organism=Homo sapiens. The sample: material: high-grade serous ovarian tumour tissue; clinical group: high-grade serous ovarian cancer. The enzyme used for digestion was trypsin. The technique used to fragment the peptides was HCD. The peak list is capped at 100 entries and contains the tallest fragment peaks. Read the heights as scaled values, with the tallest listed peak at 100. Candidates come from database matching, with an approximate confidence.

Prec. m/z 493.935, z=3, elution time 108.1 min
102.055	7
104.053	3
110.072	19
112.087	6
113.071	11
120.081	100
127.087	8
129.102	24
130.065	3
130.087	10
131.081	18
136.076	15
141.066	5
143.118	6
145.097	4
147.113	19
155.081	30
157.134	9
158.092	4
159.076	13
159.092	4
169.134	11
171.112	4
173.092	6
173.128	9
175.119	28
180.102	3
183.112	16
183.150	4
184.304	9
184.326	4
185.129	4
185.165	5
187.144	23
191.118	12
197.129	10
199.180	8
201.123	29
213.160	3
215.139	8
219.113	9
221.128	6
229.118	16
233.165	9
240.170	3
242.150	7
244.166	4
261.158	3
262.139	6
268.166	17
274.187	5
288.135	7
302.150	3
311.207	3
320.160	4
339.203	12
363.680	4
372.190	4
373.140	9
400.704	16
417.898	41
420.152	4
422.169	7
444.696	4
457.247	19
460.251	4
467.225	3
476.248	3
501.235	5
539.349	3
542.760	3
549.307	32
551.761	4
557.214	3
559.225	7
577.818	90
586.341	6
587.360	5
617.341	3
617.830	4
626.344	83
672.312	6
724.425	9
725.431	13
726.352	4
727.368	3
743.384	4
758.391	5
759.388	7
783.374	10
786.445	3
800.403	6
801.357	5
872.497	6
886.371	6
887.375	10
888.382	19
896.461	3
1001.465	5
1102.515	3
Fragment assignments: y1 175.119 | y6 743.384 | y6^2 372.190 | y7 800.403 | y7^2 400.704 | y8^2 457.247 | y10^2 549.307 | y11^2 577.818 | y12^2 626.344 | y12^3 417.898 | b2 229.118 | y1-17 158.092 | y6-17 726.352 | y6-17^2 363.680 | y7-17 783.374 | y8-17 896.461 | y12-18^2 617.341 | y12-17^2 617.830 | a2 201.123 | int GLA 242.150 | int PGL 268.166 | int PGLA 339.203 | imm E 102.055 | imm R-17 112.087
Proposed peptide: LDPGLALGPGERER
Conf.: 99%
Calculated monoisotopic mass: 1478.7841 Da; Intensity explained: 40%; Backbone bonds with an ion: 7 of 13; Organism: Homo sapiens; Precursor neutral mass: 1478.783 Da; Order not shown by the fragments: L1-D2, L5-A6, P9-E13